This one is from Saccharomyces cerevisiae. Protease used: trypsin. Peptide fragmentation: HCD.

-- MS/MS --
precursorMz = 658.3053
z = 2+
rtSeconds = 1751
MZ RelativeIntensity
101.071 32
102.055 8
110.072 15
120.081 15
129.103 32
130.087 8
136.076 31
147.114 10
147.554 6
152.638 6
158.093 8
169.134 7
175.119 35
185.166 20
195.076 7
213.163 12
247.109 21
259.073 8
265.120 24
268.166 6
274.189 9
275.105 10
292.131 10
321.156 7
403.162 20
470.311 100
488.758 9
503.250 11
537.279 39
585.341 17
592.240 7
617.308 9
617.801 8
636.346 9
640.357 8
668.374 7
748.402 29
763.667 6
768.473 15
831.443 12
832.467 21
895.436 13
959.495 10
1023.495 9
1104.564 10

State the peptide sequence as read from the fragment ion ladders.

With m/z 658.3053 and charge 2+, the precursor has a neutral mass of 1314.596 Da.

The y series is read from the C-terminus and starts from water plus a proton (19.018):
y1 175.119: +156.101 = R
y2 274.189: +99.070 = V
y4 470.311: +196.122 = a gap (could be P + V, in either order)
y5 585.341: +115.030 = D
y6 748.402: +163.061 = Y
y7 895.436: +147.034 = M(+15.99)
y8 1023.495: +128.059 = Q
Intact peptide (MH+) less the final y ion: 292.11 = a gap (could be E + Y, in either order)

Reading, N- to C-terminus: <292.11>QM[Oxidation]YD<196.122>VR (unresolved stretches are given as masses).

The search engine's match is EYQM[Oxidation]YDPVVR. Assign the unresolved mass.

EY weighs 292.106, for the gap of 292.11.
PV weighs 196.121, for the gap of 196.122.
Its calculated mass is 1314.591 Da, and the precursor gives 1314.596.

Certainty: 99%
Labelled peaks:
  101.071 Q immonium
  102.055 a1
  136.076 Y immonium
  158.093 y1-NH3
  175.119 y1
  265.120 a2
  274.189 y2
  275.105 b2-H2O
  292.131 YQ internal
  403.162 b3-H2O
  470.311 y4
  503.250 y8-H2O++
  585.341 y5
  748.402 y6
  831.443 y7-CH4SO
  895.436 y7
  959.495 y8-CH4SO
  1023.495 y8